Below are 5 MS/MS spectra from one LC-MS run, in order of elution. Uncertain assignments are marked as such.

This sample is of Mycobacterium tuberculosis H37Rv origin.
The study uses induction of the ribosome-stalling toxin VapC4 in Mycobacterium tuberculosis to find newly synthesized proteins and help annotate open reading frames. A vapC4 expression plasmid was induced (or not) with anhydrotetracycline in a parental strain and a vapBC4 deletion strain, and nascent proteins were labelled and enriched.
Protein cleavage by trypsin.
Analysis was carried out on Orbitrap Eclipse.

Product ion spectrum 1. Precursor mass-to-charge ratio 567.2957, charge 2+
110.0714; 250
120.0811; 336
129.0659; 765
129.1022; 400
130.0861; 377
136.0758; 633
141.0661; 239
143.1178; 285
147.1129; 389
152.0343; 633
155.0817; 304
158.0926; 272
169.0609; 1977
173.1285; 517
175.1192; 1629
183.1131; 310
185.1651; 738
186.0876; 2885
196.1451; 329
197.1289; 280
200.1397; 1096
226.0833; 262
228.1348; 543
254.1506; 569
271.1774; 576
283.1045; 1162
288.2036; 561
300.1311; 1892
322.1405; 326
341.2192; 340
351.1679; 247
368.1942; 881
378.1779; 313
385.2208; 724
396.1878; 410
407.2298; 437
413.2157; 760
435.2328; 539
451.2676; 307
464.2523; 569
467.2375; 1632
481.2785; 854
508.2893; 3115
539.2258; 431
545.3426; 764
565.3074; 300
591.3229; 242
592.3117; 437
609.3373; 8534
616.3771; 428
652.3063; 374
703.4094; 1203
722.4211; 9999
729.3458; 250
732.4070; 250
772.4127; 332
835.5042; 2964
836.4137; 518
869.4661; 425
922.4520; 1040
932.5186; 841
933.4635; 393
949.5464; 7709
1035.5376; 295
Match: SLPGMLM[Oxidation]AAAR
Reliability: weak
Next best: SLPGM[Oxidation]LMAAAR - weak
Source protein: Dihydroxy-acid dehydratase (ilvD, P9WKJ5)
Annotation (top candidate):
110.0714; 250 = ?
120.0811; 336 = ?
129.0659; 765 = ?
129.1022; 400 = ?
130.0861; 377 = ?
136.0758; 633 = ?
141.0661; 239 = ?
143.1178; 285 = ?
147.1129; 389 = ?
152.0343; 633 = ?
155.0817; 304 = ?
158.0926; 272 = y1-NH3+
169.0609; 1977 = ?
173.1285; 517 = a2+
175.1192; 1629 = y1+
183.1131; 310 = b2-H2O+
185.1651; 738 = ?
186.0876; 2885 = ?
196.1451; 329 = ?
197.1289; 280 = ?
200.1397; 1096 = ?
226.0833; 262 = ?
228.1348; 543 = ?
254.1506; 569 = ?
271.1774; 576 = ?
283.1045; 1162 = ?
288.2036; 561 = ?
300.1311; 1892 = ?
322.1405; 326 = ?
341.2192; 340 = ?
351.1679; 247 = ?
368.1942; 881 = ?
378.1779; 313 = ?
385.2208; 724 = ?
396.1878; 410 = ?
407.2298; 437 = ?
413.2157; 760 = ?
435.2328; 539 = ?
451.2676; 307 = ?
464.2523; 569 = ?
467.2375; 1632 = y9++
481.2785; 854 = ?
508.2893; 3115 = ?
539.2258; 431 = ?
545.3426; 764 = ?
565.3074; 300 = ?
591.3229; 242 = ?
592.3117; 437 = ?
609.3373; 8534 = ?
616.3771; 428 = ?
652.3063; 374 = ?
703.4094; 1203 = ?
722.4211; 9999 = ?
729.3458; 250 = ?
732.4070; 250 = ?
772.4127; 332 = y8-CH4SO+
835.5042; 2964 = ?
836.4137; 518 = y8+
869.4661; 425 = y9-CH4SO+
922.4520; 1040 = ?
932.5186; 841 = ?
933.4635; 393 = y9+
949.5464; 7709 = ?
1035.5376; 295 = ?
Another precursor seems to contribute: GQNLLTGYIR (2+), giving b2+ (186.09); y2+ (288.20); b3+ (300.13); b4+ (413.22); y3+ (451.27); y4+ (508.29); y5+ (609.34); y6+ (722.42); y7+ (835.50); y8+ (949.55)

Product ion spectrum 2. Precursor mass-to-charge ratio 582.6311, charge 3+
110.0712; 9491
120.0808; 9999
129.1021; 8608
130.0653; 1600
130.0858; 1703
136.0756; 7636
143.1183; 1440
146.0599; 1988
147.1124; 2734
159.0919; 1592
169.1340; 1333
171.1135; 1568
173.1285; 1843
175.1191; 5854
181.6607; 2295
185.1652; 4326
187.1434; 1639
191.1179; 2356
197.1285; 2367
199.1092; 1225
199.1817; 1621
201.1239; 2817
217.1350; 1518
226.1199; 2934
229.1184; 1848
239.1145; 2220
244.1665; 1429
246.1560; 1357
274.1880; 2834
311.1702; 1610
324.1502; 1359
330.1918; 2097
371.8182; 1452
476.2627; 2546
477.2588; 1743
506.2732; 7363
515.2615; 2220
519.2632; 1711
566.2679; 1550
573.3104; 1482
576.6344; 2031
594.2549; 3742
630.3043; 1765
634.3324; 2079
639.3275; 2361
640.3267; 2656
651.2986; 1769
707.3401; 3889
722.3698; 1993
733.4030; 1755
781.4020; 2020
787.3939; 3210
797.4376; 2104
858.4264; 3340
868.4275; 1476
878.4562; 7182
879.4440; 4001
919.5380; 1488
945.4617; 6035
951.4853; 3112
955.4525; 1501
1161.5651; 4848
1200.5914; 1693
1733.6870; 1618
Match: HTFAKPGEPFQPYAR
Reliability: very strong
Elemental formula: C82H116N22O21
Mass error: +1.7 ppm
Source protein: 2-oxoglutarate oxidoreductase subunit KorA (korA, O53182)
Annotation:
110.0712; 9491 = immonium H
120.0808; 9999 = immonium F
129.1021; 8608 = ?
130.0653; 1600 = ?
130.0858; 1703 = ?
136.0756; 7636 = immonium Y
143.1183; 1440 = ?
146.0599; 1988 = ?
147.1124; 2734 = ?
159.0919; 1592 = ?
169.1340; 1333 = ?
171.1135; 1568 = ?
173.1285; 1843 = ?
175.1191; 5854 = y1+
181.6607; 2295 = ?
185.1652; 4326 = ?
187.1434; 1639 = ?
191.1179; 2356 = ?
197.1285; 2367 = ?
199.1092; 1225 = ?
199.1817; 1621 = ?
201.1239; 2817 = ?
217.1350; 1518 = ?
226.1199; 2934 = ?
229.1184; 1848 = ?
239.1145; 2220 = b2+
244.1665; 1429 = ?
246.1560; 1357 = y2+
274.1880; 2834 = ?
311.1702; 1610 = ?
324.1502; 1359 = ?
330.1918; 2097 = ?
371.8182; 1452 = ?
476.2627; 2546 = ?
477.2588; 1743 = ?
506.2732; 7363 = y4+
515.2615; 2220 = ?
519.2632; 1711 = ?
566.2679; 1550 = ?
573.3104; 1482 = ?
576.6344; 2031 = parent-H2O+++
594.2549; 3742 = ?
630.3043; 1765 = ?
634.3324; 2079 = y5+
639.3275; 2361 = ?
640.3267; 2656 = ?
651.2986; 1769 = ?
707.3401; 3889 = ?
722.3698; 1993 = b7-NH3+
733.4030; 1755 = ?
781.4020; 2020 = y6+
787.3939; 3210 = ?
797.4376; 2104 = ?
858.4264; 3340 = ?
868.4275; 1476 = b8+
878.4562; 7182 = y7+
879.4440; 4001 = ?
919.5380; 1488 = ?
945.4617; 6035 = ?
951.4853; 3112 = ?
955.4525; 1501 = ?
1161.5651; 4848 = y10+
1200.5914; 1693 = ?
1733.6870; 1618 = ?

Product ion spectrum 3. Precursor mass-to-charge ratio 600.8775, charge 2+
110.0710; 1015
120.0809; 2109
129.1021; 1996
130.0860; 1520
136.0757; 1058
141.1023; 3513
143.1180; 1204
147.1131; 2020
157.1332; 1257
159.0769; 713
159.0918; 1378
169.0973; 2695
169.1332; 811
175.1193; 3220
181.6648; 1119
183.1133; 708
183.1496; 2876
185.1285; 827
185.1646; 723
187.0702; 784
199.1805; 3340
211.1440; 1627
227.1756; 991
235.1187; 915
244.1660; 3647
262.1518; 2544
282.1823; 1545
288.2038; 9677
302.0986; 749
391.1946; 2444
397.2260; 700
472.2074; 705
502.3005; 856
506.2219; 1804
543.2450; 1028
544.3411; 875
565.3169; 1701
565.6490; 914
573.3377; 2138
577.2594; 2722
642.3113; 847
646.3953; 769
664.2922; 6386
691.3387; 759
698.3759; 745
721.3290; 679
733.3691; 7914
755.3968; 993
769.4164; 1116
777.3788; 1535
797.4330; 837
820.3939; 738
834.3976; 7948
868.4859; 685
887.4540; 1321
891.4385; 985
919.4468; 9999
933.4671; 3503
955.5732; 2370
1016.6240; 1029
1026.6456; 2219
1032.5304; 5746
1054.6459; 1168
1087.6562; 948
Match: LATLRPVFGVK
Reliability: strong
Elemental formula: C57H97N15O13
Mass error: +1.2 ppm
Source protein: Probable acetyl-CoA acyltransferase FadA2 (3-ketoacyl-CoA thiolase) (Beta-ketothiolase) (fadA2, O86361)
Annotation:
110.0710; 1015 = ?
120.0809; 2109 = immonium F
129.1021; 1996 = y1-H2O+
130.0860; 1520 = y1-NH3+
136.0757; 1058 = ?
141.1023; 3513 = ?
143.1180; 1204 = ?
147.1131; 2020 = y1+
157.1332; 1257 = a2+
159.0769; 713 = ?
159.0918; 1378 = ?
169.0973; 2695 = ?
169.1332; 811 = ?
175.1193; 3220 = ?
181.6648; 1119 = ?
183.1133; 708 = ?
183.1496; 2876 = ?
185.1285; 827 = b2+
185.1646; 723 = ?
187.0702; 784 = ?
199.1805; 3340 = ?
211.1440; 1627 = ?
227.1756; 991 = ?
235.1187; 915 = ?
244.1660; 3647 = ?
262.1518; 2544 = ?
282.1823; 1545 = ?
288.2038; 9677 = ?
302.0986; 749 = ?
391.1946; 2444 = ?
397.2260; 700 = ?
472.2074; 705 = ?
502.3005; 856 = ?
506.2219; 1804 = ?
543.2450; 1028 = ?
544.3411; 875 = y10++
565.3169; 1701 = ?
565.6490; 914 = ?
573.3377; 2138 = ?
577.2594; 2722 = ?
642.3113; 847 = ?
646.3953; 769 = y6+
664.2922; 6386 = ?
691.3387; 759 = ?
698.3759; 745 = ?
721.3290; 679 = ?
733.3691; 7914 = ?
755.3968; 993 = ?
769.4164; 1116 = ?
777.3788; 1535 = ?
797.4330; 837 = ?
820.3939; 738 = ?
834.3976; 7948 = ?
868.4859; 685 = ?
887.4540; 1321 = ?
891.4385; 985 = ?
919.4468; 9999 = ?
933.4671; 3503 = ?
955.5732; 2370 = b9+
1016.6240; 1029 = y9+
1026.6456; 2219 = a10+
1032.5304; 5746 = ?
1054.6459; 1168 = b10+
1087.6562; 948 = y10+
Another precursor seems to contribute: APLWC[Carbamidomethyl]AVDLR (2+), giving b2+ (169.10); y1+ (175.12); b3+ (282.18); y2+ (288.20); y4+ (502.30); y5+ (573.34); y6+ (733.37); y7+ (919.45); y8+ (1032.53)

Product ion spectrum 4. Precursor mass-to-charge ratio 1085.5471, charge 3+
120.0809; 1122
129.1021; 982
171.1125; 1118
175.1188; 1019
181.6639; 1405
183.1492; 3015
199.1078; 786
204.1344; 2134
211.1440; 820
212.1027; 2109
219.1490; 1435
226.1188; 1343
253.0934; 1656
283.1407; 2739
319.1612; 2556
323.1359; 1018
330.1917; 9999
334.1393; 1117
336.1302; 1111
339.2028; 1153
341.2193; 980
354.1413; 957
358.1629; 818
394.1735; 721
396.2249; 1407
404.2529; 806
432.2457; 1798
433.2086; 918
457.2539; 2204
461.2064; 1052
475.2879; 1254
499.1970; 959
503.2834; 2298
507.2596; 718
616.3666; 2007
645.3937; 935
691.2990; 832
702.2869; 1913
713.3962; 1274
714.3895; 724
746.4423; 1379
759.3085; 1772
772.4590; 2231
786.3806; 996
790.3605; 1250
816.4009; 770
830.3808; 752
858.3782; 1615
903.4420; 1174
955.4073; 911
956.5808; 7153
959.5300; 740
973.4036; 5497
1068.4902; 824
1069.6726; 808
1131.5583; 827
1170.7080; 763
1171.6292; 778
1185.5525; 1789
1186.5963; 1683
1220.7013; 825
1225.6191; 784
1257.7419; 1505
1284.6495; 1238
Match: DHTYGQGVDIVVDPIGGPTFDDALGVLAIDGK
Reliability: strong
Elemental formula: C145H224N36O49
Mass error: +1.6 ppm
Source protein: Possible quinone oxidoreductase (NADPH:quinone oxidoreductase) (Zeta-crystallin) (Rv0149, P96826)
Annotation:
120.0809; 1122 = immonium F
129.1021; 982 = y1-H2O+
171.1125; 1118 = ?
175.1188; 1019 = ?
181.6639; 1405 = ?
183.1492; 3015 = ?
199.1078; 786 = ?
204.1344; 2134 = y2+
211.1440; 820 = ?
212.1027; 2109 = int(GGP)
219.1490; 1435 = ?
226.1188; 1343 = ?
253.0934; 1656 = b2+
283.1407; 2739 = ?
319.1612; 2556 = y3+
323.1359; 1018 = ?
330.1917; 9999 = ?
334.1393; 1117 = ?
336.1302; 1111 = b3-H2O+
339.2028; 1153 = ?
341.2193; 980 = int(ALGV)
354.1413; 957 = b3+
358.1629; 818 = ?
394.1735; 721 = ?
396.2249; 1407 = ?
404.2529; 806 = ?
432.2457; 1798 = y4+
433.2086; 918 = ?
457.2539; 2204 = ?
461.2064; 1052 = int(PTFD)
475.2879; 1254 = ?
499.1970; 959 = b4-H2O+
503.2834; 2298 = y5+
507.2596; 718 = ?
616.3666; 2007 = y6+
645.3937; 935 = ?
691.2990; 832 = ?
702.2869; 1913 = b6+
713.3962; 1274 = ?
714.3895; 724 = ?
746.4423; 1379 = ?
759.3085; 1772 = b7+
772.4590; 2231 = y8+
786.3806; 996 = ?
790.3605; 1250 = ?
816.4009; 770 = ?
830.3808; 752 = a8+
858.3782; 1615 = b8+
903.4420; 1174 = ?
955.4073; 911 = ?
956.5808; 7153 = y10+
959.5300; 740 = ?
973.4036; 5497 = b9+
1068.4902; 824 = ?
1069.6726; 808 = ?
1131.5583; 827 = ?
1170.7080; 763 = ?
1171.6292; 778 = ?
1185.5525; 1789 = b11+
1186.5963; 1683 = ?
1220.7013; 825 = ?
1225.6191; 784 = ?
1257.7419; 1505 = ?
1284.6495; 1238 = ?
Another precursor seems to contribute: VFGEIEDIVEPNAILGSNTSTLPITGLATGVK (3+), giving y4+ (404.25); b4+ (433.21); y5+ (475.29); y7+ (645.39); y8+ (746.44); b7+ (790.36); b8+ (903.44); b10+ (1131.56); y12+ (1170.71); y13+ (1257.74)

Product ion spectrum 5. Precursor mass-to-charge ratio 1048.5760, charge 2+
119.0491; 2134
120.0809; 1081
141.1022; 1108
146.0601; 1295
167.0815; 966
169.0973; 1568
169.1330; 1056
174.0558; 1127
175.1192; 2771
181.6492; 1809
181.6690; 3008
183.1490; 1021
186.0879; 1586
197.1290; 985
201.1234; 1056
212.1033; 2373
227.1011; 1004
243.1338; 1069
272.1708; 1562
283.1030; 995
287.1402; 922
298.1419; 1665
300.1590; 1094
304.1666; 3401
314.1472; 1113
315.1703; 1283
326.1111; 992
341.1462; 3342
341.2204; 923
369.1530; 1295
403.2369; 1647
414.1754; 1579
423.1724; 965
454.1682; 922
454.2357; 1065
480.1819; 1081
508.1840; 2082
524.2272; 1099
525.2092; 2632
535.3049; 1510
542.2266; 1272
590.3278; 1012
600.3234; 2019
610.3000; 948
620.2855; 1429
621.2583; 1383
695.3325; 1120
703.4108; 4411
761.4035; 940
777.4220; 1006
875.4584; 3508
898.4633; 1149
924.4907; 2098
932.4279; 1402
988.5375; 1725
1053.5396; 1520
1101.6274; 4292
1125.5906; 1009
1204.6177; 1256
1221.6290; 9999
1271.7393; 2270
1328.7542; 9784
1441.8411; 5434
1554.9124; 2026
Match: GGNNAGAILGGIIIGDLLSGGTR
Reliability: very strong
Elemental formula: C89H154N28O30
Mass error: -0.5 ppm
Source protein: UPF0603 protein Rv2345 (Rv2345, P9WFJ5)
Annotation:
119.0491; 2134 = ?
120.0809; 1081 = ?
141.1022; 1108 = ?
146.0601; 1295 = ?
167.0815; 966 = ?
169.0973; 1568 = ?
169.1330; 1056 = ?
174.0558; 1127 = ?
175.1192; 2771 = y1+
181.6492; 1809 = ?
181.6690; 3008 = ?
183.1490; 1021 = ?
186.0879; 1586 = ?
197.1290; 985 = ?
201.1234; 1056 = ?
212.1033; 2373 = ?
227.1011; 1004 = ?
243.1338; 1069 = ?
272.1708; 1562 = ?
283.1030; 995 = ?
287.1402; 922 = ?
298.1419; 1665 = ?
300.1590; 1094 = ?
304.1666; 3401 = ?
314.1472; 1113 = int(NAGA)
315.1703; 1283 = ?
326.1111; 992 = b4-NH3+
341.1462; 3342 = ?
341.2204; 923 = int(ILGG)
369.1530; 1295 = ?
403.2369; 1647 = ?
414.1754; 1579 = b5+
423.1724; 965 = ?
454.1682; 922 = b6-NH3+
454.2357; 1065 = ?
480.1819; 1081 = ?
508.1840; 2082 = ?
524.2272; 1099 = b7-H2O+
525.2092; 2632 = b7-NH3+
535.3049; 1510 = ?
542.2266; 1272 = b7+
590.3278; 1012 = y6+
600.3234; 2019 = ?
610.3000; 948 = ?
620.2855; 1429 = ?
621.2583; 1383 = ?
695.3325; 1120 = ?
703.4108; 4411 = y7+
761.4035; 940 = ?
777.4220; 1006 = ?
875.4584; 3508 = y9+
898.4633; 1149 = ?
924.4907; 2098 = ?
932.4279; 1402 = ?
988.5375; 1725 = y10+
1053.5396; 1520 = ?
1101.6274; 4292 = y11+
1125.5906; 1009 = ?
1204.6177; 1256 = ?
1221.6290; 9999 = ?
1271.7393; 2270 = y13+
1328.7542; 9784 = y14+
1441.8411; 5434 = y15+
1554.9124; 2026 = y16+